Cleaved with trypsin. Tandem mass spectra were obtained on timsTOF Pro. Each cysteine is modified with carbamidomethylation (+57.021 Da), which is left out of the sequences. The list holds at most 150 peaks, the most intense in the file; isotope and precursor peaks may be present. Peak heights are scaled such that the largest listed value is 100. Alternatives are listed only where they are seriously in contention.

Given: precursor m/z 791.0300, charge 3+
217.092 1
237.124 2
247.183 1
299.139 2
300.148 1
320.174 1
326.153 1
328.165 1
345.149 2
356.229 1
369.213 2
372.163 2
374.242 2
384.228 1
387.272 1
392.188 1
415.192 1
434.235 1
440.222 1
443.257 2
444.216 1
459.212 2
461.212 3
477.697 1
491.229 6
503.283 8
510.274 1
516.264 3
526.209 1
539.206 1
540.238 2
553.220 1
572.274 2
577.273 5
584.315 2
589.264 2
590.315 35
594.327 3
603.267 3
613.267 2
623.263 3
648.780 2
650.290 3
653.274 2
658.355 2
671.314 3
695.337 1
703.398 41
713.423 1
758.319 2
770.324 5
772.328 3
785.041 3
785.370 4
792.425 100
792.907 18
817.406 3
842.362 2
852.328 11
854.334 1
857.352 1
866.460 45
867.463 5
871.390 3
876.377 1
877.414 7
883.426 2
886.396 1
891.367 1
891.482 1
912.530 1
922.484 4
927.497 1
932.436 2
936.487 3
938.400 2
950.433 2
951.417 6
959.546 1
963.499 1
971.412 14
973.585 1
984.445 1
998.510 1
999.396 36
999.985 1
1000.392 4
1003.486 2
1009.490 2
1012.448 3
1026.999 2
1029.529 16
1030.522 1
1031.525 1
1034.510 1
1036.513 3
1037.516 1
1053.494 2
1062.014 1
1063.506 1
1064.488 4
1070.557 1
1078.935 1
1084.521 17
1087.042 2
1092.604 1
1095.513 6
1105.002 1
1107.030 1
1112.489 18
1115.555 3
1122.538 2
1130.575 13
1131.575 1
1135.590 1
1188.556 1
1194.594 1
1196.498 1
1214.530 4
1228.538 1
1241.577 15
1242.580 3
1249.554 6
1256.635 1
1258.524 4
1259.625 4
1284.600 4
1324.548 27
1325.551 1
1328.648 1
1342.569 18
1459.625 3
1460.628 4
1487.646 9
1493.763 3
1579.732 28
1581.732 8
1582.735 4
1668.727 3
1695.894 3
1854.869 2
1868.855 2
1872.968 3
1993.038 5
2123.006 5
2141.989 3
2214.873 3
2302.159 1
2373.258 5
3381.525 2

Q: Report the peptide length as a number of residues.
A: Residue count: 19.

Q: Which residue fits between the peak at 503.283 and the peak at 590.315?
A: The step is 87.032; serine (S) has residue mass 87.032 and matches it.

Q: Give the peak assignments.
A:
374.242,y3
503.283,y4
590.315,y5
703.398,y6
866.460,y7
1029.529,y8
1130.575,y9
1259.625,y10
2141.989,y17
577.273,b5
852.328,b7
999.396,b8
1112.489,b9
1342.569,b11
1668.727,b13
1868.855,b15
356.229,y3-H2O
1324.548,b11-H2O
1487.646,b12-H2O
299.139,a3
785.041,prec-H2O+++
440.222,internal-YYL
526.209,internal-HLCD
623.263,internal-PHLCD
785.370,prec-H2O+++ 13C
867.463,y7 13C
1000.392,b8 13C
1131.575,y9 13C
1325.551,b11-H2O 13C

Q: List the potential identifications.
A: NDPHLCDFIETYYLSEQVK (0.99)

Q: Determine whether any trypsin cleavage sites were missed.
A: Count: 0.

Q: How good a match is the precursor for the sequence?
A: m/z (calc) = 791.0352; error = -6.6 ppm.

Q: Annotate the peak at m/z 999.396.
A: m/z 999.396 is assigned as b8, that is, the first 8 residues (NDPHLCDF), charge 1+.

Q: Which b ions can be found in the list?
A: b5, b7, b8, b9, b11, b13 and b15.